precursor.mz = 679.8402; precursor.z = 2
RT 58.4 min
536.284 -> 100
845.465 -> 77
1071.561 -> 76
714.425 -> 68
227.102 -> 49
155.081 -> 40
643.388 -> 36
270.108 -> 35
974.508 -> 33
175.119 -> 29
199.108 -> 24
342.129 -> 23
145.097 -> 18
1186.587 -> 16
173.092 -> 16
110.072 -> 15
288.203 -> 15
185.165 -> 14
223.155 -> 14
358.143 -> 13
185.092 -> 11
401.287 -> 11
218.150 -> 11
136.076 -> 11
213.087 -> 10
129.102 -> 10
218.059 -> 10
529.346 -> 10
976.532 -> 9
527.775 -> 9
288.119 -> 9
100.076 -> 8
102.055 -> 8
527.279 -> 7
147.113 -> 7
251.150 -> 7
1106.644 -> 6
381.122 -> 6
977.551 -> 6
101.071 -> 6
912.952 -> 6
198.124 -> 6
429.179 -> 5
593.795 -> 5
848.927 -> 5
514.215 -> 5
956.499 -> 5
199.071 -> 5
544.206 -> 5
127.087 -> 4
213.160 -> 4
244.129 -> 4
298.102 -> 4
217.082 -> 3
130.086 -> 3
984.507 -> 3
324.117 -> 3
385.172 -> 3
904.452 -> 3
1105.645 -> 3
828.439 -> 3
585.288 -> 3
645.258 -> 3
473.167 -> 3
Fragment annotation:
y1 175.12
y2 288.20
y3 401.29
y4 529.35
y5 643.39
y6 714.43
y7 845.47
y8 974.51
y9 1071.56
y9++ 536.28
y10 1186.59
y10++ 593.80
b2 173.09
b3 288.12
b4 385.17
b5 514.22
b6 645.26
y7-NH3 828.44
y8-H2O 956.50
y9-H2O++ 527.28
y9-NH3++ 527.78
y10-NH3++ 585.29
b2-H2O 155.08
b3-H2O 270.11
a2 145.10
DP-CO internal 185.09
TD-H2O internal 199.07
PE-CO internal 199.11
DP internal 213.09
TD internal 217.08
PE internal 227.10
DPE-H2O internal 324.12
DPE internal 342.13
PEM internal 358.14
PEMA internal 429.18
DPEM internal 473.17
imm(Q) 101.07
imm(E) 102.06
Suggested sequence: ATDPEMANQLLR
Assignment confidence: secure, 99%
Modified residues: none | Elemental formula: C56H95N17O20S | Matched intensity: 81% | Bond coverage: 10 of 11 | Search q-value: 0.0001 | From protein: Axoneme-associated protein GASP-180 (GL50803_0016745, A8BBT5) | Species: Giardia intestinalis | Measured neutral mass: 1357.666 Da

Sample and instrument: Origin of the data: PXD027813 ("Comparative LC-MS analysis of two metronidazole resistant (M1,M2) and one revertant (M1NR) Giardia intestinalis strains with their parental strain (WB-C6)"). Species sampled: Giardia lamblia ATCC 50803. Sample conditions: material: trophozoite cells; medium: TYI-S-33; strain: WB-C6; genotype: parental, metronidazole sensitive. Digest: trypsin. Instrument used: Q Exactive Plus. Fragmentation used: HCD.